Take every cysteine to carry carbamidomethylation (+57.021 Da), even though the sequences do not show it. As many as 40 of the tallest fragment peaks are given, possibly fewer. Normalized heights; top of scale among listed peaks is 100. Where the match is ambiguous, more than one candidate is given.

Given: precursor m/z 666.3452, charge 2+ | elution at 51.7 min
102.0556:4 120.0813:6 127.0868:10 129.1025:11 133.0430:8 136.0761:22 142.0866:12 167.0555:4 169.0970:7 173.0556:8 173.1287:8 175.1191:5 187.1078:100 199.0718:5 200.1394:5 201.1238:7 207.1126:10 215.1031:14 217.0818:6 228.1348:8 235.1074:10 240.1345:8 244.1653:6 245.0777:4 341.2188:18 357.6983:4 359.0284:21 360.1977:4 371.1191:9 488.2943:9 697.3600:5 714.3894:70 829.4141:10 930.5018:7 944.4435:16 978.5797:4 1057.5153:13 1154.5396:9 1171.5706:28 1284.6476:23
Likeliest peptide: GLCAPVGAMLAGSK [60%]
Peak identities: y10 at 930.5018 | y1-H2O at 129.1025 | imm C(cam) at 133.0430
Apparently also in the isolation window: DVGDESILNIDDPEKANR (3+), giving y1 at 175.1191 | b2 at 215.1031 | y3 at 360.1977 | y4 at 488.2943 | y6 at 714.3894 | y7 at 829.4141 | y8 at 944.4435 | y10 at 1171.5706 | y11 at 1284.6476

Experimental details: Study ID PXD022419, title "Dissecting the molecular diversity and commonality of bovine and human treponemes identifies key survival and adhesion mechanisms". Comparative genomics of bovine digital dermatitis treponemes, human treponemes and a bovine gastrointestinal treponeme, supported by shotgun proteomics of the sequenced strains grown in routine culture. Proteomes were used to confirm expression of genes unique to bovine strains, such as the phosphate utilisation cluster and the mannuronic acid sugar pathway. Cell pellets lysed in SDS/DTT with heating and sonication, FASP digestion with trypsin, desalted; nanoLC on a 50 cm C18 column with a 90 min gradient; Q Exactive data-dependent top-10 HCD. Conditions of this sample: material: cell pellet. Proteolytic enzyme: trypsin. The instrument used was Q Exactive.